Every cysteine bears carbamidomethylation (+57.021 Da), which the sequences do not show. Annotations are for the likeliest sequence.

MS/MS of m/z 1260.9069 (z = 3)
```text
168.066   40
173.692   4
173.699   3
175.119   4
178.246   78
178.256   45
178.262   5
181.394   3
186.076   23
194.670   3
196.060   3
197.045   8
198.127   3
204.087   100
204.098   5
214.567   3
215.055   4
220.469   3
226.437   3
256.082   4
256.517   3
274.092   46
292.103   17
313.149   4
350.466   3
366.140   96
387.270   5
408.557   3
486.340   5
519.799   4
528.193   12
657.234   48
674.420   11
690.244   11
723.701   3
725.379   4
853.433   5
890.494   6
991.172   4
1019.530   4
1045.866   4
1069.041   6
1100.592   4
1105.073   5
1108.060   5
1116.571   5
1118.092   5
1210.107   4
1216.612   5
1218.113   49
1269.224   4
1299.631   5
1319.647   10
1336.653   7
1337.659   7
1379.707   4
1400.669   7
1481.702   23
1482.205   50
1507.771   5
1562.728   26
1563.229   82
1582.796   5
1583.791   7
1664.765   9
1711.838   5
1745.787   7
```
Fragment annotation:
* 175.119 = y1
* 387.270 = y3
* 486.340 = y4
* 674.420 = y6
* 890.494 = y8
* 1019.530 = y9
* 1379.707 = y12
* 1507.771 = y13
* 725.379 = b7
* 853.433 = b8
* 1116.571 = y10-NH3
* 168.066 = oxonium HexNAc-2H2O
* 186.076 = oxonium HexNAc-H2O
* 204.087 = oxonium HexNAc
* 274.092 = oxonium NeuAc-H2O
* 292.103 = oxonium NeuAc
* 366.140 = oxonium HexHexNAc
* 528.193 = oxonium Hex2HexNAc
* 657.234 = oxonium HexHexNAcNeuAc
* 1218.113 = Y1 2+
* 1319.647 = Y2 2+
* 1400.669 = Y3 2+
* 1481.702 = Y4 2+
* 1562.728 = Y5 2+
* 313.149 = internal-PTN
* 1482.205 = Y4 2+ iso1
* 1563.229 = Y5 2+ iso1
Peptide call: LDAPTNLQFVN[Glycan:HexNAc3Hex4NeuAc1]ETDSTVLVR - probable, 90%
Modifications: an N-glycan of composition HexNAc3Hex4NeuAc1 on N11
Chemical formula: C156H254N30O77
Theoretical neutral mass: 3779.6882 Da
Explained intensity: 70%
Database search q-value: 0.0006
Taxon: Homo sapiens

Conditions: The sample derives from Homo sapiens. Cleavage enzyme: trypsin. The fragmentation method was HCD, and the measurements were made on Orbitrap Fusion Lumos.